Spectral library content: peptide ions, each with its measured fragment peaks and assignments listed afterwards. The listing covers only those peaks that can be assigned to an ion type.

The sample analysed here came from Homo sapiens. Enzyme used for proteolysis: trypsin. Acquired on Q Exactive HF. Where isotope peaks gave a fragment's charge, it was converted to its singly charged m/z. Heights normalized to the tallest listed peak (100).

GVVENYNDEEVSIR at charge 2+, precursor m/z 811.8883
157.097 45 b2
175.119 45 y1
256.165 27 b3
288.202 16 y2
374.120 20 internal-DEE
375.235 36 y3
603.348 33 y5
732.382 34 y6
847.409 22 y7
961.446 100 y8
1124.512 42 y9
1238.554 64 y10
1367.595 31 y11
Conf.: 99%

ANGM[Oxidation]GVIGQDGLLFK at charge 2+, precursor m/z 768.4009
147.113 56 y1
158.093 13 a2
243.107 35 b3
286.140 14 internal-DGL
294.180 30 y2
299.171 13 internal-IGQ
407.264 20 y3
414.195 17 internal-IGQD
577.367 18 y5
692.386 14 y6
877.470 100 y8
990.567 58 y9
1146.650 13 y11
Conf.: 99%

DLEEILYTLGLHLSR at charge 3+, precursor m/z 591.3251
187.144 8 internal-TL-CO
201.123 100 a2
215.138 9 internal-TL
229.118 23 b2
231.098 9 internal-EE-CO
241.082 11 internal-EE-H2O
243.134 12 internal-LE
249.160 11 internal-LY-CO
259.092 21 internal-EE
277.154 10 internal-LY
354.165 9 internal-LEE-H2O
358.163 7 b3
372.174 12 internal-LEE
375.234 7 y3
448.769 14 y8++
512.292 18 y4
530.300 8 y9++
682.396 44 y6
795.479 17 y7
896.525 50 y8
1059.593 42 y9
1172.672 12 y10
Conf.: 99%